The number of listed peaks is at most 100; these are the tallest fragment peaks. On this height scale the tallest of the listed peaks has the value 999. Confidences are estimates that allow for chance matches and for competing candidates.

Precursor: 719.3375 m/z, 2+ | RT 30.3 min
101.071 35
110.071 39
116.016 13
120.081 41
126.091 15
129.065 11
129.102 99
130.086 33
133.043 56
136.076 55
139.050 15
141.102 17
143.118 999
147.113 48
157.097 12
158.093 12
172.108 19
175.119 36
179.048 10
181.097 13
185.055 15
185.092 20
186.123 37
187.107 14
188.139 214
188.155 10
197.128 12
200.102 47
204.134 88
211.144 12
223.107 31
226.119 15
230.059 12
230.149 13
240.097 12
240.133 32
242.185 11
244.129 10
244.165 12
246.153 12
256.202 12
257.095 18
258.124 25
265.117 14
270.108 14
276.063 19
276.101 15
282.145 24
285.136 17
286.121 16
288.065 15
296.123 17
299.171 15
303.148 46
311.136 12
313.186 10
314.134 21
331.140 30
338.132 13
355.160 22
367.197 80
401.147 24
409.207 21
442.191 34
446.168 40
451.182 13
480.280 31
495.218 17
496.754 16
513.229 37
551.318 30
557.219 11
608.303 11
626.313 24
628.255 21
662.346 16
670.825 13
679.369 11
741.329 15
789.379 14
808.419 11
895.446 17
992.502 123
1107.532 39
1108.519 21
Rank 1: (+57.02)-LC(+57.02)DPSEQALYGK
Confidence: 0.90
Mods: carbamidomethylation on the N-terminus and carbamidomethylation on C2; Calculated monoisotopic mass: 1436.6606 Da; Explained intensity: 68%; Backbone bonds with an ion: 10 of 11; Neutral mass: 1436.660 Da; Order taken from the database: L1-C2
Annotation:
147.11  y1
204.13  y2
367.20  y3
480.28  y4
551.32  y5
679.37  y6
808.42  y7
895.45  y8
992.50  y9
496.75  y9++
1107.53  y10
331.14  b2
446.17  b3
129.10  y1-H2O
130.09  y1-NH3
186.12  y2-H2O
187.11  y2-NH3
662.35  y6-NH3
143.12  a1
303.15  a2
157.10  internal PS-CO
172.11  internal QA-CO
185.09  internal PS
200.10  internal QA
276.06  internal C(+57.02)D
296.12  internal PSE-H2O
313.19  internal QAL
314.13  internal PSE
442.19  internal PSEQ
513.23  internal PSEQA
626.31  internal PSEQAL
101.07  Imm-Q
133.04  Imm-C(cam)
136.08  Imm-Y

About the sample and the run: Runs compare knockout and wild-type samples across two acquisition batches. The later batch pairs liver and lung samples from individual knockout and wild-type animals; the earlier batch splits samples into H and L groups. Conditions of this sample: genotype: wild type. The protein sample was treated with trypsin for digestion. For these spectra the fragmentation method was HCD.